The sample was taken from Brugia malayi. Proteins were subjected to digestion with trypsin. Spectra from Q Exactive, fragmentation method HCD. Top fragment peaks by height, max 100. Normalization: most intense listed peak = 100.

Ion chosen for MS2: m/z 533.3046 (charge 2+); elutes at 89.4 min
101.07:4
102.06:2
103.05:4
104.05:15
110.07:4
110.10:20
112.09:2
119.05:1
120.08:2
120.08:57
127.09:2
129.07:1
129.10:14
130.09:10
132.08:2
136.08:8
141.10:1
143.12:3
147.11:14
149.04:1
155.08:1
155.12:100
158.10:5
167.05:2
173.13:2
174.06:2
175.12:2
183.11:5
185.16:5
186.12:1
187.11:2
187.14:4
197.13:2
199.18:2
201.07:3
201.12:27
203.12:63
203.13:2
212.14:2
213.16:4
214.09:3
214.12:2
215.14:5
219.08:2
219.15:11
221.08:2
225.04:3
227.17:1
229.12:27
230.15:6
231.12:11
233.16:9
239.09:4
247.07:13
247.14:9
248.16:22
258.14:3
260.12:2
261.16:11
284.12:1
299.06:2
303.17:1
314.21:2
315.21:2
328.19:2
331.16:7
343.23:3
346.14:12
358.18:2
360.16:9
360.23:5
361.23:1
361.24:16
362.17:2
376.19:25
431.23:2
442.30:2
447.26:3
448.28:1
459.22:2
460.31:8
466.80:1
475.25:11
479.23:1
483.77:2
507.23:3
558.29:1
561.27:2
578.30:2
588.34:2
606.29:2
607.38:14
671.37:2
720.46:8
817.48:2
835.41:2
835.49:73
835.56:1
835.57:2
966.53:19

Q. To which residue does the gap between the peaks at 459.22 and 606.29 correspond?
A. The gap is 147.07, which matches phenylalanine (F), residue mass 147.07.

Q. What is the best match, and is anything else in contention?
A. VMDLFVLTK
Estimated confidence: 0.99

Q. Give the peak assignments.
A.
imm M: 104.05
imm F: 120.08
y1-H2O: 129.10
y1-NH3: 130.09
y1: 147.11
internal VL-CO: 185.16
internal LT-CO: 187.14
internal LT-H2O: 197.13
internal DL-CO: 201.12
a2: 203.12
internal VL: 213.16
internal LT: 215.14
internal MD-CO: 219.08
internal FV-CO: 219.15
internal DL: 229.12
y2-H2O: 230.15
b2: 231.12
internal LF-CO: 233.16
internal MD: 247.07
internal FV: 247.14
y2: 248.16
internal LF: 261.16
internal VLT: 314.21
y3-H2O: 343.23
b3: 346.14
internal MDL: 360.16
internal LFV: 360.23
y3: 361.24
internal DLF: 376.19
a4: 431.23
y4-H2O: 442.30
b4: 459.22
y4: 460.31
y8-NH3²⁺: 475.25
y8²⁺: 483.77
internal MDLF: 507.23
a5: 578.30
b5: 606.29
y5: 607.38
y6: 720.46
y7-H2O: 817.48
y7: 835.49
y8: 966.53

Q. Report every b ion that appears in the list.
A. b2, b3, b4 and b5.

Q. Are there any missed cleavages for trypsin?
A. No.

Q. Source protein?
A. Bm10327 (Bm10327, A0A0K0IMV8), residues 138 to 146.